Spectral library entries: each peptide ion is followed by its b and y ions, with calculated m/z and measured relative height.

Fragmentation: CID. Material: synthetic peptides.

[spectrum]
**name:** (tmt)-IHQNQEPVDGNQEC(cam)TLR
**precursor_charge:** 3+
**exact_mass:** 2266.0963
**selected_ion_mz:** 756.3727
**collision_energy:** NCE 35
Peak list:
- 644.8011 | 100% "y11²⁺"
- 490.2616 | 84% "b6²⁺"
- 979.5159 | 66% "b6"
- 645.8356 | 62% "b9²⁺"
- 1288.5950 | 55% "y11"
- 977.4469 | 34% "y8"
- 425.7403 | 33% "b5²⁺"
- 1092.4739 | 33% "y9"
- 480.3132 | 22% "b2"
- 588.3221 | 21% "b8²⁺"
- 538.7880 | 18% "b7²⁺"
- 722.4147 | 16% "b4"
- 678.3239 | 15% "y5"
- 859.9184 | 13% "b13²⁺"
- 608.3718 | 12% "b3"
- 361.7110 | 11% "b4²⁺"
- 850.4733 | 11% "b5"
- 549.2814 | 10% "y4"
- 731.3678 | 9% "b11²⁺"
- 795.3971 | 9% "b12²⁺"
- 674.3464 | 8% "b10²⁺"
- 806.3825 | 8% "y6"
- 343.2543 | 7% "b1"
- 403.6949 | 7% "y6²⁺"
- 920.4254 | 7% "y7"
- 1046.9996 | 7% "b16²⁺"
- 1290.6639 | 7% "b9"
- 962.9319 | 6% "y16²⁺"
- 304.6895 | 5% "b3²⁺"
- 894.4025 | 4% "y15²⁺"
- 939.9337 | 4% "b14²⁺"
- 1191.5422 | 4% "y10"
- 1417.6376 | 4% "y12"
- 389.2507 | 3% "y3"
- 709.3224 | 3% "y12²⁺"
- 830.3732 | 3% "y14²⁺"
- 990.4576 | 3% "b15²⁺"
- 1175.6371 | 2% "b8"
- 240.6602 | 1% "b2²⁺"
- 288.2030 | 1% "y2"
- 546.7405 | 1% "y9²⁺"
- 1076.5686 | 1% "b7"

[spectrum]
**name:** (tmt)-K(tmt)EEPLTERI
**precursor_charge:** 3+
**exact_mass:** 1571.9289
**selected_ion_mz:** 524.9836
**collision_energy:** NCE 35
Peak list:
- 423.2603 | 100% "b3²⁺"
- 643.3738 | 43% "b7²⁺"
- 728.4301 | 42% "y6"
- 358.7390 | 32% "b2²⁺"
- 471.7867 | 24% "b4²⁺"
- 578.8525 | 18% "b6²⁺"
- 288.2030 | 16% "y2"
- 294.2177 | 9% "b1²⁺"
- 493.7613 | 8% "y8²⁺"
- 857.4727 | 8% "y7"
- 528.3287 | 6% "b5²⁺"
- 587.4281 | 4% "b1"
- 631.3774 | 4% "y5"
- 845.5133 | 4% "b3"
- 417.2456 | 3% "y3"
- 518.2933 | 3% "y4"
- 986.5153 | 3% "y8"
- 716.4707 | 2% "b2"
- 721.4244 | 2% "b8²⁺"
- 364.7187 | 1% "y6²⁺"
- 429.2400 | 1% "y7²⁺"

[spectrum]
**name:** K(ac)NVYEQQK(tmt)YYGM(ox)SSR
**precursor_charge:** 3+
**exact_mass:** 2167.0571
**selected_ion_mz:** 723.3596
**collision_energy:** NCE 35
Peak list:
- 892.9274 | 100% "y12²⁺"
- 942.4616 | 57% "y13²⁺"
- 746.8745 | 24% "y10²⁺"
- 811.3958 | 22% "y11²⁺"
- 553.2399 | 19% "y5"
- 618.8159 | 18% "y8²⁺"
- 682.8452 | 16% "y9²⁺"
- 879.3665 | 16% "y7"
- 384.2242 | 13% "b3"
- 645.3562 | 12% "b8²⁺"
- 285.1557 | 9% "b2"
- 910.4479 | 9% "b12²⁺"
- 716.3032 | 8% "y6"
- 808.4196 | 8% "b10²⁺"
- 999.4830 | 7% "y14²⁺"
- 547.2875 | 4% "b4"
- 676.3301 | 4% "b5"
- 804.3887 | 4% "b6"
- 932.4472 | 3% "b7"
- 349.1830 | 2% "y3"
- 496.2184 | 2% "y4"
- 997.4800 | 2% "b14²⁺"
- 726.8879 | 1% "b9²⁺"
- 836.9302 | 1% "b11²⁺"

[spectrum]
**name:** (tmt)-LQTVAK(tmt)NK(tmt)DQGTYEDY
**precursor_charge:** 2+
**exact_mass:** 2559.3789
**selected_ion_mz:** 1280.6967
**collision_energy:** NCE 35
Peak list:
- 1190.1598 | 100% "b15²⁺"
- 843.5295 | 71% "b9²⁺"
- 1686.0518 | 22% "b9"
- 1132.6464 | 18% "b14²⁺"
- 907.5588 | 16% "b10²⁺"
- 1099.7240 | 12% "b6"
- 986.5934 | 9% "b12²⁺"
- 936.0695 | 8% "b11²⁺"
- 1068.1250 | 7% "b13²⁺"
- 1213.7668 | 7% "b7"
- 1461.6696 | 7% "y10"
- 671.4290 | 6% "b4"
- 786.0161 | 6% "b8²⁺"
- 1889.9645 | 6% "y12"
- 572.3605 | 5% "b3"
- 742.4661 | 5% "b5"
- 1109.5732 | 5% "y15²⁺"
- 471.3128 | 4% "b2"
- 875.3417 | 4% "y7"
- 1045.5439 | 4% "y14²⁺"
- 1347.6266 | 4% "y9"
- 945.4859 | 3% "y12²⁺"
- 1571.0248 | 3% "b8"
- 1818.9274 | 3% "y11"
- 995.0201 | 2% "y13²⁺"
- 1989.0330 | 2% "y13"
- 909.9673 | 1% "y11²⁺"
- 990.3687 | 1% "y8"